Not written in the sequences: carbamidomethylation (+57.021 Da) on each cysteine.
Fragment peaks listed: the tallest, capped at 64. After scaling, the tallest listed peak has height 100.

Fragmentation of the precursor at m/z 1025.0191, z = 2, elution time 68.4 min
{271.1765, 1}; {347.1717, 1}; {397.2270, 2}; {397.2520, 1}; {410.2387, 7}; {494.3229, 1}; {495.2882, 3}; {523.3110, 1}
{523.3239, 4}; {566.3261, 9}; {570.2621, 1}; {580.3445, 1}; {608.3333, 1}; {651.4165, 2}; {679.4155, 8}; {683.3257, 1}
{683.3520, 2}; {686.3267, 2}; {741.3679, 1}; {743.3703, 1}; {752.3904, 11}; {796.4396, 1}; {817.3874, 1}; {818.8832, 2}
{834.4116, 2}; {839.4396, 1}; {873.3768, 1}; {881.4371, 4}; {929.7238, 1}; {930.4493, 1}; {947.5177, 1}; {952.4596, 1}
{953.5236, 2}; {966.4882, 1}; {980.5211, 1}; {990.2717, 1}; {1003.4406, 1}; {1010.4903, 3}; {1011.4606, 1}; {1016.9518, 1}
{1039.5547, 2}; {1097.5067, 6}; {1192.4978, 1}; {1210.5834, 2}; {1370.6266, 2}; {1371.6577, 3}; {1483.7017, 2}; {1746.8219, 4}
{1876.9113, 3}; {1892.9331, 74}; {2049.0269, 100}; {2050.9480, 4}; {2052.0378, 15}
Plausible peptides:
1. GVPQLAICLSEEPEEHIK, 0.50
2. GVPQLALCLSEEPEEHIK, 0.50
Peak annotations, taking the likeliest candidate: 397.2520 is y3; 410.2387 is internal PQLA; 495.2882 is b5; 523.3239 is internal PQLAI; 566.3261 is b6; 651.4165 is a7; 679.4155 is b7; 683.3520 is internal PQLAIC; 752.3904 is y6; 834.4116 is y14^2; 839.4396 is b8; 881.4371 is y7; 1010.4903 is y8; 1039.5547 is b10; 1097.5067 is y9; 1210.5834 is y10; 1370.6266 is y11; 1483.7017 is y12; 1892.9331 is y16; 2049.0269 is parent

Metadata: Proteolytic enzyme: trypsin. MS/MS acquired on timsTOF Pro.